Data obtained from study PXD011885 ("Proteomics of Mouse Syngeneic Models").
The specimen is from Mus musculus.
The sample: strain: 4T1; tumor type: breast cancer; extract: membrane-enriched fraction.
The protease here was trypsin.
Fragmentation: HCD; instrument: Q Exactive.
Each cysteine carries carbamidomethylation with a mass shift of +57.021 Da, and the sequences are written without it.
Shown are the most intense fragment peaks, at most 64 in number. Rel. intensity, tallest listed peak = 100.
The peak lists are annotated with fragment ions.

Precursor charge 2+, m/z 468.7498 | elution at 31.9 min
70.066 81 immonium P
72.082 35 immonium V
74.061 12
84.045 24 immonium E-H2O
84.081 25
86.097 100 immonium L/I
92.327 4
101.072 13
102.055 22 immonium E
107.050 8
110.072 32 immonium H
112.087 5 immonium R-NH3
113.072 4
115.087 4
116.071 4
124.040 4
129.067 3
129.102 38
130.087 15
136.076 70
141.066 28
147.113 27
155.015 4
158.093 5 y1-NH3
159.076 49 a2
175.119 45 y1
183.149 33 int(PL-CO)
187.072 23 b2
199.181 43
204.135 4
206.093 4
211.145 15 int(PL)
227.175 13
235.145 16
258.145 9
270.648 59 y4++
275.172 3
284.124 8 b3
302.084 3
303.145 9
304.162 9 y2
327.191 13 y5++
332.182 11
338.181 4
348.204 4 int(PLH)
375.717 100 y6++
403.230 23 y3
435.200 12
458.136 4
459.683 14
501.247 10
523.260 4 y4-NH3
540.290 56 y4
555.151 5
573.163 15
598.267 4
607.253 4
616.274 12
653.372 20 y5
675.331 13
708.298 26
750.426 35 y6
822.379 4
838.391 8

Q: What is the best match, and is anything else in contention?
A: GEPLHVER
Certainty: near certain